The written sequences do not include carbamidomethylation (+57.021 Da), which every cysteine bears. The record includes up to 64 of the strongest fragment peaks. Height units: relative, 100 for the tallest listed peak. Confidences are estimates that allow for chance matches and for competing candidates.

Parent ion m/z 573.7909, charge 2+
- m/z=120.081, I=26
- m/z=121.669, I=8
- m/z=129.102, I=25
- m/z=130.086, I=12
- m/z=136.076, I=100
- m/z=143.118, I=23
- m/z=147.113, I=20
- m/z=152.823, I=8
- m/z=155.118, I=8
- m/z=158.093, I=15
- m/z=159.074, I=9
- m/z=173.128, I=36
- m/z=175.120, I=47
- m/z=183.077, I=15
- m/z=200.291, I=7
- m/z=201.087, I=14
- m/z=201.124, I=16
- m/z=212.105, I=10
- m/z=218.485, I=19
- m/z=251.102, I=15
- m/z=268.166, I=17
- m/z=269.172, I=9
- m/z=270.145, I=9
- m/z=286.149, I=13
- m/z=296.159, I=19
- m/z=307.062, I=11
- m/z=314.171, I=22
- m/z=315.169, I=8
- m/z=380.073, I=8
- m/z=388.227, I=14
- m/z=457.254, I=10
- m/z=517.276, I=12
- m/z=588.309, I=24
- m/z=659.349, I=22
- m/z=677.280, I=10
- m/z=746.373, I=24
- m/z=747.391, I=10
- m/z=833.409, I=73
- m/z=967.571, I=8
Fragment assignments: 158.09: y1-NH3+; 173.13: int(SI-CO); 175.12: y1+; 183.08: b2-H2O+; 201.09: b2+; 201.12: int(SI); 286.15: y6-NH3++; 296.16: b3-H2O+; 314.17: b3+; 388.23: y4+; 517.28: y5+; 588.31: y6+; 659.35: y7+; 746.37: y8+; 833.41: y9+
Putative peptide: [+42.0106]-ASISSAAEAAAR [high]
Mods: acetylation on the N-terminus; Monoisotopic mass: 1145.5677 Da; Mass error: -0.4 ppm; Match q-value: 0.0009; Protein match: Sulfite reductase [NADPH] subunit beta (KXV57_007963, A0A229WKL9); Location: 2-13; Taxon: Aspergillus fumigatus

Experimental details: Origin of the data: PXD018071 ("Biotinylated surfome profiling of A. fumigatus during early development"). Source species: Aspergillus fumigatus CEA10. Protease: trypsin. Spectra from Q Exactive HF.